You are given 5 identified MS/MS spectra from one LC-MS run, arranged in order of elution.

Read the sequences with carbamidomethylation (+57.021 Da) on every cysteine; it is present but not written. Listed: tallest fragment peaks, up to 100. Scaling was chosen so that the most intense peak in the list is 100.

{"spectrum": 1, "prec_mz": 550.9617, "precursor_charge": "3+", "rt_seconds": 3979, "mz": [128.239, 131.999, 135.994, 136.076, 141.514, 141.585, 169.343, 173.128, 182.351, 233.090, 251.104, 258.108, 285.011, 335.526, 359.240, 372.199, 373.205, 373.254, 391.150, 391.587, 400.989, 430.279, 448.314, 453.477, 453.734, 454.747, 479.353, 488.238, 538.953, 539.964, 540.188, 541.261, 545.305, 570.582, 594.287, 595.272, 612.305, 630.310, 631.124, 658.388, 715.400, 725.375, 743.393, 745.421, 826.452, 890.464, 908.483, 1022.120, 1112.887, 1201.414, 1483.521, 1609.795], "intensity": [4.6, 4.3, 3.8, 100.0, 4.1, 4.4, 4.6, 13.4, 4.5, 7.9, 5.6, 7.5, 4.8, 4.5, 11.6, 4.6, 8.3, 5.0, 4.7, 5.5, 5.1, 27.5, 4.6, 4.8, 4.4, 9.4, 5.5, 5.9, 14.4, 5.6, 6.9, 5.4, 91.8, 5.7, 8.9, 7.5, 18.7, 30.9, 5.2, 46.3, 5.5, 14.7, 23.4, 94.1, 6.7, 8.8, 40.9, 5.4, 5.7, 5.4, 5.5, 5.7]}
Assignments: 359.24 -> y3, 430.28 -> y4, 545.31 -> y5, 658.39 -> y6, 745.42 -> y7, 908.48 -> y8, 454.75 -> y8 2+, 258.11 -> b2, 630.31 -> b6, 743.39 -> b7, 541.26 -> b5-H2O, 612.31 -> b6-H2O, 715.40 -> a7, 233.09 -> YS-H2O internal, 251.10 -> YS internal, 136.08 -> immonium Y
Shortlist:
1) QELSTALYSLDAALR (very high, 99%)
Theoretical neutral mass: 1649.8625 Da; Precursor error: +0.5 ppm; Share of listed intensity explained: 70%; Residues whose order the peaks leave open: Q1-E2, L3-A6, A13-R15

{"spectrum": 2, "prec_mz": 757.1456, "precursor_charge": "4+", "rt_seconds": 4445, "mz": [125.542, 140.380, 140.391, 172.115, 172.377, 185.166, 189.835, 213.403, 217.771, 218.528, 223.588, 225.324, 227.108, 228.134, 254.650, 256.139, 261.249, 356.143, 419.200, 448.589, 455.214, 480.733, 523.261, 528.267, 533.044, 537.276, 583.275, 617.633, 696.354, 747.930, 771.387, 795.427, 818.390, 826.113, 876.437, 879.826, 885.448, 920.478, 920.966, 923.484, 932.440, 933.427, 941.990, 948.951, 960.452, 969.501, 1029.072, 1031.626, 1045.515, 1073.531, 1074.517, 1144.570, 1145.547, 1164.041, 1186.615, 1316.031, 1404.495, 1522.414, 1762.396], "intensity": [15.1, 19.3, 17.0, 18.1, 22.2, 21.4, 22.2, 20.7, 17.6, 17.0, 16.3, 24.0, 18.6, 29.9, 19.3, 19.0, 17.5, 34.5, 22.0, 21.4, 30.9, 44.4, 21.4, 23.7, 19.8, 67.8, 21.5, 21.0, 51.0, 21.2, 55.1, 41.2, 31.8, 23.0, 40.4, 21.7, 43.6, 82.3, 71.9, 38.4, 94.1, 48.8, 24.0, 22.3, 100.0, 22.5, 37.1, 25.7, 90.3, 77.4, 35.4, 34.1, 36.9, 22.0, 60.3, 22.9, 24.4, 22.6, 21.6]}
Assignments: 818.39 -> y7, 932.44 -> y8, 1045.52 -> y9, 523.26 -> y9 2+, 1144.57 -> y10, 920.48 -> y16 2+, 960.45 -> b9, 480.73 -> b9 2+, 1073.53 -> b10, 537.28 -> b10 2+, 1186.62 -> b11, 771.39 -> b14 2+, 528.27 -> b10-H2O 2+, 876.44 -> b16-NH3 2+, 228.13 -> VQ internal, 356.14 -> PEE internal, 455.21 -> PEEV internal, 583.28 -> PEEVQ internal, 696.35 -> PEEVQL internal
Shortlist:
1) IATNKESTDILPEEVQLVLNDLNDDVK (high, 90%)
Theoretical neutral mass: 3024.5503 Da; Precursor error: +1.0 ppm; Share of listed intensity explained: 49%; Residues whose order the peaks leave open: I1-D9, P12-E14, V15-L17, D21-K27

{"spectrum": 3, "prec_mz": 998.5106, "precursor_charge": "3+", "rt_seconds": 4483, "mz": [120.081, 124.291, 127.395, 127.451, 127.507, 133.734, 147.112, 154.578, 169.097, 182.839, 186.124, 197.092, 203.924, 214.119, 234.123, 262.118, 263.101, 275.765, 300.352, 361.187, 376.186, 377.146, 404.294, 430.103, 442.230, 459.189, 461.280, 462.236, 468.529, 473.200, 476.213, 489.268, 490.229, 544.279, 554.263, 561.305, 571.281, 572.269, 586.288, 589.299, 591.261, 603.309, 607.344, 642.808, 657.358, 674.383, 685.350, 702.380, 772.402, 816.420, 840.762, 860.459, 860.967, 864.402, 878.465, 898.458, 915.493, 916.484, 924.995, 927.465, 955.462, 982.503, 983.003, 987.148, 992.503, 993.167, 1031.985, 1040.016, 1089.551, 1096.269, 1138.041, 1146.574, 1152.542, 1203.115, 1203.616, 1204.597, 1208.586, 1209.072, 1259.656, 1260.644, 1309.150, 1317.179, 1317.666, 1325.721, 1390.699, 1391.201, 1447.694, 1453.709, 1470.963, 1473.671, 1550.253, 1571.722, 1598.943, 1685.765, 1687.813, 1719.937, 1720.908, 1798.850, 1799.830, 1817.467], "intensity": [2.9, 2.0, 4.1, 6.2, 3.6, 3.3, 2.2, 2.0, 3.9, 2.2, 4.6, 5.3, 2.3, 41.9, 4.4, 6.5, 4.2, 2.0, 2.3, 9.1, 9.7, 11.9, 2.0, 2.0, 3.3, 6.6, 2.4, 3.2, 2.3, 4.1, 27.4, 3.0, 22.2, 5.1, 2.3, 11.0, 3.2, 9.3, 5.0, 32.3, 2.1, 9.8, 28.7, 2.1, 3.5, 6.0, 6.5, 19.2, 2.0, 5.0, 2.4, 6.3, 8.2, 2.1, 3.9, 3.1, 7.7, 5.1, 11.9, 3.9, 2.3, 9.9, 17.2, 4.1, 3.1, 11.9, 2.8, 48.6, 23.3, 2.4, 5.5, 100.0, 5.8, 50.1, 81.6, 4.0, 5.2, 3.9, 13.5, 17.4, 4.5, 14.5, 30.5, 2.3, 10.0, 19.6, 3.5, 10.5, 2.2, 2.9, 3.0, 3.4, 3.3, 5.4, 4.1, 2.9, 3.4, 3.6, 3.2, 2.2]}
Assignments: 147.11 -> y1, 607.34 -> y5, 878.47 -> y7, 1719.94 -> y14, 860.46 -> y14 2+, 925.00 -> y15 2+, 982.50 -> y16 2+, 1040.02 -> y17 2+, 1089.55 -> y18 2+, 1146.57 -> y19 2+, 1203.12 -> y20 2+, 1259.66 -> y21 2+, 1317.18 -> y22 2+, 1390.70 -> y23 2+, 214.12 -> b2, 361.19 -> b3, 476.21 -> b4, 589.30 -> b5, 702.38 -> b6, 816.42 -> b7, 915.49 -> b8, 916.48 -> y15-NH3 2+, 197.09 -> b2-NH3, 459.19 -> b4-NH3, 571.28 -> b5-H2O, 572.27 -> b5-NH3, 685.35 -> b6-NH3, 898.46 -> b8-NH3, 186.12 -> a2, 561.31 -> a5, 674.38 -> a6, 992.50 -> p-H2O 3+, 234.12 -> NF-CO internal, 262.12 -> NF internal, 263.10 -> FD internal, 376.19 -> FDL internal, 377.15 -> NFD internal, 442.23 -> INVD internal, 489.27 -> FDLI internal, 490.23 -> NFDL internal, 120.08 -> immonium F, 860.97 -> y14 2+ M+1, 983.00 -> y16 2+ M+1, 1203.62 -> y20 2+ M+1, 1391.20 -> y23 2+ M+1
Shortlist:
1) VNFDLINVDDEPFELELLRDPYSLK (very high, 99%)
Theoretical neutral mass: 2992.5070 Da; Precursor error: +1.0 ppm; Share of listed intensity explained: 75%; Residues whose order the peaks leave open: V1-N2, P12-L18, R19-D20, P21-L24

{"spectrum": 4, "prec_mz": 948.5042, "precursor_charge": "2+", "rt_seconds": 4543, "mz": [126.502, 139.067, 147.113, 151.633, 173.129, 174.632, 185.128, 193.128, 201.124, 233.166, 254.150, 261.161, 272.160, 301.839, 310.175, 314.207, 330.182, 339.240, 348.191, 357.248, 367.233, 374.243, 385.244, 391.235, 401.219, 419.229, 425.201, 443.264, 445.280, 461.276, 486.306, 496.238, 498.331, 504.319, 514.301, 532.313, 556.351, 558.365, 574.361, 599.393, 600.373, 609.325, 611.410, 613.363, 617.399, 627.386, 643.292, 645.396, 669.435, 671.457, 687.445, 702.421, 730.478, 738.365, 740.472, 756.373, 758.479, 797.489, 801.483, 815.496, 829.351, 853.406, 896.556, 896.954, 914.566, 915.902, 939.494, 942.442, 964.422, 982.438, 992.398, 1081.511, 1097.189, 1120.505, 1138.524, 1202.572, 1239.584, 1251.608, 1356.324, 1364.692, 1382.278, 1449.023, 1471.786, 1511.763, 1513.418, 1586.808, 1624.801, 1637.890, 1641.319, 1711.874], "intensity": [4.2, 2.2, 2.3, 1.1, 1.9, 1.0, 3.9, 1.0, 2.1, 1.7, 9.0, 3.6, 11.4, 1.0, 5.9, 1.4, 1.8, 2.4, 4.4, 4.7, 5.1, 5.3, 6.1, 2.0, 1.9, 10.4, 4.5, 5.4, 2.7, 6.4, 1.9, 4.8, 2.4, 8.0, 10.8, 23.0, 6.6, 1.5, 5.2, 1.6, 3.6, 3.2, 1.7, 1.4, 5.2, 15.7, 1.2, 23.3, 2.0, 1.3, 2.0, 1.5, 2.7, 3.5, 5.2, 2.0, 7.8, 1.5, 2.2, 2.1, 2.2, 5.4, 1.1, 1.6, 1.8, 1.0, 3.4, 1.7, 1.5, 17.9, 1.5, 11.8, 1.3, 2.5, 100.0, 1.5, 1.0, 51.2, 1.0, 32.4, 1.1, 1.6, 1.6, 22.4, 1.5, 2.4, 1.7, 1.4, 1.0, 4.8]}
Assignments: 147.11 -> y1, 310.18 -> y2, 425.20 -> y3, 496.24 -> y4, 609.33 -> y5, 738.37 -> y6, 982.44 -> y8, 1081.51 -> y9, 1138.52 -> y10, 1251.61 -> y11, 1364.69 -> y12, 1511.76 -> y13, 1711.87 -> y15, 185.13 -> b2, 272.16 -> b3, 385.24 -> b4, 532.31 -> b5, 645.40 -> b6, 758.48 -> b7, 815.50 -> b8, 914.57 -> b9, 1471.79 -> b14, 964.42 -> y8-H2O, 1120.51 -> y10-H2O, 254.15 -> b3-H2O, 367.23 -> b4-H2O, 514.30 -> b5-H2O, 627.39 -> b6-H2O, 740.47 -> b7-H2O, 797.49 -> b8-H2O, 896.56 -> b9-H2O, 357.25 -> a4, 504.32 -> a5, 617.40 -> a6, 939.49 -> p-H2O 2+, 173.13 -> SL-CO internal, 201.12 -> SL internal, 233.17 -> LF-CO internal, 261.16 -> LF internal, 330.18 -> SLF-H2O internal, 348.19 -> SLF internal, 374.24 -> LFL internal, 419.23 -> ASLF internal, 461.28 -> SLFL internal
Shortlist:
1) IASLFLIGVEDELADYK (very high, 99%)
Theoretical neutral mass: 1894.9928 Da; Precursor error: +0.6 ppm; Share of listed intensity explained: 83%; Residues whose order the peaks leave open: I1-A2, E10-D11

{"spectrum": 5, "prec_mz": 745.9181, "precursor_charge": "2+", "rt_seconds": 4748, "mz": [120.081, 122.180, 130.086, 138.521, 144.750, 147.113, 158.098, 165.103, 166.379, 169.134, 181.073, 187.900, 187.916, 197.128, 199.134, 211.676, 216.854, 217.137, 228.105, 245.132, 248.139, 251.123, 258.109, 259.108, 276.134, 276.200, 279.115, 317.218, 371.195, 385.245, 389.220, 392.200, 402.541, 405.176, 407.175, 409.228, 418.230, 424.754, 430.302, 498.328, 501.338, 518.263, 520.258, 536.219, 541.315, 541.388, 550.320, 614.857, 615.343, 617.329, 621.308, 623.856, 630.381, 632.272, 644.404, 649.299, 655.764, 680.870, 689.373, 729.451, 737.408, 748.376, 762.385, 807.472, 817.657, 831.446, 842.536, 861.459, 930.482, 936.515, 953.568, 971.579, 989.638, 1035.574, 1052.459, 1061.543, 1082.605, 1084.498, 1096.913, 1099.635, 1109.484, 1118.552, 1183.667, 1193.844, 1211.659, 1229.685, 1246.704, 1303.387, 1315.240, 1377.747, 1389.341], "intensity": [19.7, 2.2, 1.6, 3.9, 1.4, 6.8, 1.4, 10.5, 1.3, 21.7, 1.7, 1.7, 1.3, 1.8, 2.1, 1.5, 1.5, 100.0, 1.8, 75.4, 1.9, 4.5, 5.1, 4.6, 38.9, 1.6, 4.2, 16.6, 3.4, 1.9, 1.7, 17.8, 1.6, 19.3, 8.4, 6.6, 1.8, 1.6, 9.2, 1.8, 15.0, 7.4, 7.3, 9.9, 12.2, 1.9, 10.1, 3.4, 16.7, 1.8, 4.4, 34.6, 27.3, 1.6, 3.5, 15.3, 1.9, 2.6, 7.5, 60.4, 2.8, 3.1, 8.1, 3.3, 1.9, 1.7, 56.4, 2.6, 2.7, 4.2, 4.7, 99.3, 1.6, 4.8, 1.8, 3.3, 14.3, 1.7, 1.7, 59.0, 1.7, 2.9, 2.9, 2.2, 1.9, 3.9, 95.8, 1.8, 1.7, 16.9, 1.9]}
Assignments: 147.11 -> y1, 317.22 -> y3, 430.30 -> y4, 501.34 -> y5, 630.38 -> y6, 729.45 -> y7, 842.54 -> y8, 971.58 -> y9, 1099.64 -> y10, 550.32 -> y10 2+, 1246.70 -> y11, 623.86 -> y11 2+, 1377.75 -> y12, 689.37 -> y12 2+, 245.13 -> b2, 392.20 -> b3, 520.26 -> b4, 649.30 -> b5, 762.39 -> b6, 861.46 -> b7, 1061.54 -> b9, 130.09 -> y1-NH3, 953.57 -> y9-H2O, 1082.61 -> y10-NH3, 541.32 -> y10-H2O 2+, 1229.69 -> y11-NH3, 614.86 -> y11-H2O 2+, 615.34 -> y11-NH3 2+, 680.87 -> y12-NH3 2+, 632.27 -> b5-NH3, 217.14 -> a2, 621.31 -> a5, 737.41 -> p-NH3 2+, 248.14 -> FQ-CO internal, 251.12 -> MF-CO internal, 258.11 -> QE internal, 276.13 -> FQ internal, 279.12 -> MF internal, 371.20 -> QEI internal, 405.18 -> FQE internal, 407.18 -> MFQ internal, 518.26 -> FQEI internal, 536.22 -> MFQE internal, 120.08 -> immonium F
Shortlist:
1) IMFQEIVEALGLK (very high, 99%)
Theoretical neutral mass: 1489.8214 Da; Precursor error: +0.1 ppm; Share of listed intensity explained: 88%; Residues whose order the peaks leave open: G11-L12

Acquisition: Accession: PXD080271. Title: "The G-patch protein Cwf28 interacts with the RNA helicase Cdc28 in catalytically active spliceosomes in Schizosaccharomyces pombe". The sample was sourced from Schizosaccharomyces pombe. Conditions of this sample: strain: h- cwf28-TAP::KanMX4; genotype: Cwf28 C-terminally TAP-tagged; material: tandem affinity purification eluate from cells; treatment: bait: Cwf28-TAP; medium: YE + 5S, 32 °C; extract: tandem affinity purification, tryptic digest. The protein sample was treated with trypsin for digestion. Instrument used: LTQ Orbitrap Elite. Fragmentation used: HCD.